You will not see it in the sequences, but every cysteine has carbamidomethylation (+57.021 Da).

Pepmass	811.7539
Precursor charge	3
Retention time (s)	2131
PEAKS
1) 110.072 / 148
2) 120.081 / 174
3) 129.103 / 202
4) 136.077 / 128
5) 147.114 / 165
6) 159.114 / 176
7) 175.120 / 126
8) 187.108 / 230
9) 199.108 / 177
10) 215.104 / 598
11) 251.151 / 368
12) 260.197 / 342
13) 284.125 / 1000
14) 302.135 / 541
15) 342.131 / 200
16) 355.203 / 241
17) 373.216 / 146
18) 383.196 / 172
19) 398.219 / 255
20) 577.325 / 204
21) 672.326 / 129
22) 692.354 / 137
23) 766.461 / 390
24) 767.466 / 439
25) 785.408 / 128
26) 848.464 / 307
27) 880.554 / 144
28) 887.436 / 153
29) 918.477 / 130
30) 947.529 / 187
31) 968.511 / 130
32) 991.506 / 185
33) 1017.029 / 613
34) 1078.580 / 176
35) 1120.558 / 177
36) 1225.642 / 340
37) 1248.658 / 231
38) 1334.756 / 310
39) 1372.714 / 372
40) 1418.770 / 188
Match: VDSVPTSSLEGIKEWLDTTDIK
Certainty: 99%
Elemental formula: C107H173N25O39
Calculated mass: 2432.2323 Da
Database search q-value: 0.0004
Neutral mass: 2432.240 Da
Marked peaks: 129.103: y1-H2O+, 147.114: y1+, 187.108: a2+, 199.108: PT internal, 215.104: b2+, 260.197: y2+, 284.125: b3-H2O+, 302.135: b3+, 383.196: b4-H2O+, 577.325: y5+, 692.354: y6+, 968.511: y17++, 991.506: y8+, 1017.029: y18++, 1120.558: y9+, 1248.658: y10+, 1418.770: y12+

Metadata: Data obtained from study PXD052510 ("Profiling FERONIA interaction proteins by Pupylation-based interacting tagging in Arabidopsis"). Origin (species): Arabidopsis thaliana. Conditions of this sample: strain: Col-0; extract: anti-FLAG immunoprecipitation of pupylated proteins. The peptides come from proteins digested with trypsin. Acquisition: HCD on Orbitrap Fusion Lumos.